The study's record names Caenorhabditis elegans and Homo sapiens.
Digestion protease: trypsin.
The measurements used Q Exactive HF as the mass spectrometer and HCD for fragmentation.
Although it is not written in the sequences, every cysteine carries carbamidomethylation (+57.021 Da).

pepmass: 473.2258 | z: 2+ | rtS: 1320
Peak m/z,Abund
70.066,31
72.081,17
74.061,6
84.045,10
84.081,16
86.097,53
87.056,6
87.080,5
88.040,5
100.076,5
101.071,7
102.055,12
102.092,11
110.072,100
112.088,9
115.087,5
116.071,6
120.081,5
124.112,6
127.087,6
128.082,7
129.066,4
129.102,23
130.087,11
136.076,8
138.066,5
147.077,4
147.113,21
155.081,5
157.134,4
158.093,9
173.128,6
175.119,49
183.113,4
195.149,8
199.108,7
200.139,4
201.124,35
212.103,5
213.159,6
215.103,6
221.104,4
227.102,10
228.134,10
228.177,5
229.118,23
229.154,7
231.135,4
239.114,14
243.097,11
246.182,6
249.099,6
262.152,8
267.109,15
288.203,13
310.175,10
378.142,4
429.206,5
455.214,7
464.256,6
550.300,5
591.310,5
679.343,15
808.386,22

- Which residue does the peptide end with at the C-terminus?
  Arginine (R)

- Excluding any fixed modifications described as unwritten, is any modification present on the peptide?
  None.

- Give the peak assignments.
  y1 +R = 175.119, y4 +FVE = 550.300, y5 +E = 679.343, y6 +E = 808.386, b2 +HE = 267.109, y1-NH3 = 158.093, b2-H2O = 249.099, b3-H2O = 378.142, a2 = 239.114, imm V = 72.081, imm E-H2O = 84.045, imm E = 102.055, imm H = 110.072, imm R-NH3 = 112.088, imm F = 120.081

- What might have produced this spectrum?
  HEEFVER
Reliability: probable

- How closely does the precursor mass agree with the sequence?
  The m/z should be 473.2249 in theory, so the error is +2.0 ppm.

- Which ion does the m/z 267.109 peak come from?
  m/z 267.109: b2, the first 2 residues (HE), charge 1+.

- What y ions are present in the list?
  y1, y4, y5 and y6.

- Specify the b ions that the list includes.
  b2.